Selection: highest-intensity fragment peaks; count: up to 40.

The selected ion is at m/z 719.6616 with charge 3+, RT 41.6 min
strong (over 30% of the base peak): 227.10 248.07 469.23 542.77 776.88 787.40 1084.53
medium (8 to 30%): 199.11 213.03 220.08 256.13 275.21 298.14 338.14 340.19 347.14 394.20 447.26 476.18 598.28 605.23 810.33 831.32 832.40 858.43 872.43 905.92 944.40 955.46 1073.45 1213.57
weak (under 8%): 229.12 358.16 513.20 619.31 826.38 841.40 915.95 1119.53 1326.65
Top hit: SC(+57.02)VEEPELEPEAPAGDGDKK
Conf.: high, 99%
Modified residues: carbamidomethylation on C2; Theoretical neutral mass: 2155.9579 Da; Share of listed intensity explained: 86%; Bonds covered: 12 of 19; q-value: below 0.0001; Order taken from the database: S1-C2, P6-E7, P10-E11, P13-A14, G15-D16, G17-D18
Peak identities: y2 275.21, y4 447.26, y6 619.31, y8 787.40, y8 2+ 394.20, y9 858.43, y11 1084.53, y11 2+ 542.77, y12 1213.57, y13 1326.65, y15 2+ 776.88, y16 2+ 841.40, y17 2+ 905.92, y18 2+ 955.46, b2 248.07, b3 347.14, b4 476.18, b5 605.23, b7 831.32, b8 944.40, b9 1073.45, y16-H2O 2+ 832.40, a2 220.08, int. EP-CO 199.11, int. EP 227.10, int. VE 229.12, int. PEA 298.14, int. PEL 340.19, int. VEE 358.16, int. EPEL 469.23, int. PAGDGD 513.20

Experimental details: The sample is from Cricetulus griseus. Sample conditions: strain: CHO-K1GS (non-antibody producing); material: cell pellet; medium: CD FortiCHO with 4 mM L-glutamine; treatment: cycloheximide before harvest; dose: 100 µg/ml for 5 min; time: 96 h (exponential phase). The protease here was trypsin. The fragmentation method was HCD, and the measurements were made on Orbitrap Eclipse.